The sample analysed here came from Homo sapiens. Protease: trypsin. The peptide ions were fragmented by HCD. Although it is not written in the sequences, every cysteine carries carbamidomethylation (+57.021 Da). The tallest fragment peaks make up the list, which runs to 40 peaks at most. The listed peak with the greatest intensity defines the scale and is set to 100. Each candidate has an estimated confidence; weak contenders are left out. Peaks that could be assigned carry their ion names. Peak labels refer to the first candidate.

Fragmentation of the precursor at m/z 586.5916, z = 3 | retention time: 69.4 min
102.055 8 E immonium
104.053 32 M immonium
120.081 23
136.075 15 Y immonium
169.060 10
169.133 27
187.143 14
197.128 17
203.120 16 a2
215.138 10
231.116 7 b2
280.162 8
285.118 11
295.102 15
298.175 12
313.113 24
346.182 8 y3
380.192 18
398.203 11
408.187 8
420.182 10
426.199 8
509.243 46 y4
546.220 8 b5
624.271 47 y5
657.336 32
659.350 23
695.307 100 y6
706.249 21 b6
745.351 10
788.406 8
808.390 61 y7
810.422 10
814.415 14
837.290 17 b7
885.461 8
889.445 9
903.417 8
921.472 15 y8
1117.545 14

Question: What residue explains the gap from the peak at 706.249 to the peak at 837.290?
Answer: Gap of 131.041 observed, consistent with residue mass 131.040 for methionine (M).

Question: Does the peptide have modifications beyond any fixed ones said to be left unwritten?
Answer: No, nothing to report.

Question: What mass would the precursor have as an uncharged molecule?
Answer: The calculation (m/z − 1.00728) × 3 returns 1756.753 Da.

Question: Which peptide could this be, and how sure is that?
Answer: MVEDACMLLADYNGR (confidence 99%)

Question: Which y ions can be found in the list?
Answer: y3, y4, y5, y6, y7 and y8.

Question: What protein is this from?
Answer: Regulation of nuclear pre-mRNA domain-containing protein 1A (RPRD1A, Q96P16), residues 215 to 229.

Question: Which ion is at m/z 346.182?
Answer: Ion y3 is the peak at m/z 346.182: the last 3 residues (NGR), charge 1+.